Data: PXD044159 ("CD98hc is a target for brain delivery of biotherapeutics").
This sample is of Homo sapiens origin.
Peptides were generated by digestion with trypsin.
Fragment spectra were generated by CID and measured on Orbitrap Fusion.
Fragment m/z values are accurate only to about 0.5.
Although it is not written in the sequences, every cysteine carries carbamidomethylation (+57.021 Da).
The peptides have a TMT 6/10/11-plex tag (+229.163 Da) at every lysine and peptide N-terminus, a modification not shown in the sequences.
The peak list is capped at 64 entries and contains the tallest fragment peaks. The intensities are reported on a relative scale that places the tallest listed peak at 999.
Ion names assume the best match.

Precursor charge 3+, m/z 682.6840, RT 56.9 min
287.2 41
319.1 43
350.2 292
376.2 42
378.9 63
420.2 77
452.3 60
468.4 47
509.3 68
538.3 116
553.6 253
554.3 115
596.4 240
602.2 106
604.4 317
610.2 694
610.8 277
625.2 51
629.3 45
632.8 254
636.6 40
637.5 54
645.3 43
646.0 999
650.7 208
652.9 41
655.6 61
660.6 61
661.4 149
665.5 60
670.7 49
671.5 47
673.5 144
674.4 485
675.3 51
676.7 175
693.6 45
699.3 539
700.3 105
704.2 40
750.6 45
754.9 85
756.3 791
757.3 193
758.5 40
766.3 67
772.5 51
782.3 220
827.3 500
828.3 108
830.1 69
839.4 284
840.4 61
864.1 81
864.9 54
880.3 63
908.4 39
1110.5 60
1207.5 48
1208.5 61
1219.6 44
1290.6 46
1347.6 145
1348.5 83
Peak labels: 319.1: y3 +SGR | 602.2: y6 +PGE | 699.3: y7 +P | 350.2: y7(2+) | 756.3: y8 +G | 827.3: y9 +A | 1110.5: y12 +P(+15.99)GL | 1207.5: y13 +P | 604.4: y13(2+) | 632.8: y14(2+) +G | 880.3: y19(2+) | 287.2: b1 +G | 554.3: b4 +PP(+15.99)G | 782.3: b6 +PM | 839.4: b7 +G | 553.6: b10(2+) +PP(+15.99)G | 1219.6: b11 +L | 610.2: b11(2+) | 1290.6: b12 +A | 646.0: b12(2+) | 1347.6: b13 +G | 674.4: b13(2+) | 766.3: y17-H2O(2+) | 665.5: b13-H2O(2+) | 676.7: precursor-H2O(3+) | 700.3: y7+i | 757.3: y8+i | 828.3: y9+i | 840.4: b7+i | 1348.5: b13+i
Suggested sequence: GPP(+15.99)GPMGPP(+15.99)GLAGPPGESGR
Certainty: tentative, 50%
Competing matches: GPPGPM(+15.99)GPP(+15.99)GLAGPPGESGR, doubtful, 10%; GPPGP(+15.99)MGPP(+15.99)GLAGPPGESGR, doubtful, 10%; another sequence or form, doubtful, 30%